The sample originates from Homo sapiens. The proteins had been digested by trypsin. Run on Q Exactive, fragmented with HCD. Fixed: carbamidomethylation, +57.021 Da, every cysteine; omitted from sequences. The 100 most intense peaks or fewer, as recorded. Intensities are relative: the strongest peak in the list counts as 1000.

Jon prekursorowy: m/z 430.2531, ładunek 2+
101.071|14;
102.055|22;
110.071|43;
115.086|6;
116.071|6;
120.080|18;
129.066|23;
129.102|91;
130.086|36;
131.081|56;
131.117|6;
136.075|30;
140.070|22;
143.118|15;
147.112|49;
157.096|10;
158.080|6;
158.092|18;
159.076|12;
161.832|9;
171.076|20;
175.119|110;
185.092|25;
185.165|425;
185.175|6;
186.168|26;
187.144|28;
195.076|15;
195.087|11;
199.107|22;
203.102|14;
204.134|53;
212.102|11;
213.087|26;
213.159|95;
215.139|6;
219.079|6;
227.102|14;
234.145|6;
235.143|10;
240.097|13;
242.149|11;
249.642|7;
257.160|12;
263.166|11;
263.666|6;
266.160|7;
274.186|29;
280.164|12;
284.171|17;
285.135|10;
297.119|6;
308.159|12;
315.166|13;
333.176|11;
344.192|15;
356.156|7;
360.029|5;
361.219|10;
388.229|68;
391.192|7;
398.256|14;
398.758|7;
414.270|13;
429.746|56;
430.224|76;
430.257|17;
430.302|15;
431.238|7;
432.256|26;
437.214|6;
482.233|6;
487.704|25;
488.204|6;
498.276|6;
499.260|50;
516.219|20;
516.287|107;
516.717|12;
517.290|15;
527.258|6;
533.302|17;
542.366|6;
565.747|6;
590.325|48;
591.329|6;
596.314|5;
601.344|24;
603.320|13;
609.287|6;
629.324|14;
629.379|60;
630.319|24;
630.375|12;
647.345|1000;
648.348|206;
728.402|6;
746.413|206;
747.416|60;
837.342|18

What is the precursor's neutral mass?
Result 858.492 Da; calc: (m/z − 1.00728) × 2.

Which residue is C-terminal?
Arginine, i.e. R.

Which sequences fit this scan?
{"IVGGTASVR": "99%"}

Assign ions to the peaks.
| m/z | ion |
|---|---|
| 129.102 | VG-CO internal |
| 131.081 | GT-CO internal |
| 157.096 | VG internal |
| 158.092 | y1-NH3 |
| 159.076 | GT internal |
| 175.119 | y1 |
| 185.165 | a2 |
| 186.168 | a2 isotope |
| 213.159 | b2 |
| 257.160 | y2-NH3 |
| 274.186 | y2 |
| 315.166 | VGGT internal |
| 344.192 | y3-NH3 |
| 361.219 | y3 |
| 432.256 | y4 |
| 533.302 | y5 |
| 590.325 | y6 |
| 591.329 | y6 isotope |
| 630.319 | y7-NH3 |
| 647.345 | y7 |
| 648.348 | y7 isotope |
| 728.402 | y8-H2O |
| 746.413 | y8 |
| 747.416 | y8 isotope |

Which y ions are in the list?
y1, y2, y3, y4, y5, y6, y7 and y8.